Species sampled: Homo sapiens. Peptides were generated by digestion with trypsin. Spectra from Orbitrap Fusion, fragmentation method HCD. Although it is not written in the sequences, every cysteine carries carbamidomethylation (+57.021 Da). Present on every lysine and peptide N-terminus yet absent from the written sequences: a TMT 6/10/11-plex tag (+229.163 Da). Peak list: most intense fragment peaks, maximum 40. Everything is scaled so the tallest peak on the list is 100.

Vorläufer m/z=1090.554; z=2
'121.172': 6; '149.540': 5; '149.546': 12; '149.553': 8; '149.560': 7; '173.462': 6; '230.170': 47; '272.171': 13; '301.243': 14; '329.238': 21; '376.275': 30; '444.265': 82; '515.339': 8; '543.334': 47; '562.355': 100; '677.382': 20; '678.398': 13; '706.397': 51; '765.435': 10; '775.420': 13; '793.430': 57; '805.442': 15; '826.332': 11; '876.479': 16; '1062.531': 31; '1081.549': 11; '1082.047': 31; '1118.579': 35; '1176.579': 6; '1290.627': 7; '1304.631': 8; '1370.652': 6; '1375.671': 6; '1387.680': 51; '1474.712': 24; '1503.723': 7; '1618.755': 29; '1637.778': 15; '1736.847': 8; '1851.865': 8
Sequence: VDVYSPGDNQAQDWK, probability 99%
Formula: C91[13C]8H148N22[15N]2O31
Matched intensity: 92%
Backbone bonds with an ion: 13 of 14
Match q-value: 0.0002
Source protein: A-kinase anchor protein 3 (AKAP3, O75969)
Residues: 17-31
Identified fragments: 230.17 -> intact tag, 301.24 -> a1, 329.24 -> b1, 376.28 -> y1, 444.27 -> b2, 515.34 -> a3, 543.33 -> b3, 562.36 -> y2, 677.38 -> y3, 678.40 -> a4, 706.40 -> b4, 765.44 -> a5, 775.42 -> b5-H2O, 793.43 -> b5, 805.44 -> y4, 876.48 -> y5, 1062.53 -> b8, 1081.55 -> prec-H2O^2+, 1082.05 -> prec-NH3^2+, 1118.58 -> y7, 1176.58 -> b9, 1290.63 -> y9, 1304.63 -> b10, 1370.65 -> y10-NH3, 1375.67 -> b11, 1387.68 -> y10, 1474.71 -> y11, 1503.72 -> b12, 1618.76 -> b13, 1637.78 -> y12, 1736.85 -> y13, 1851.87 -> y14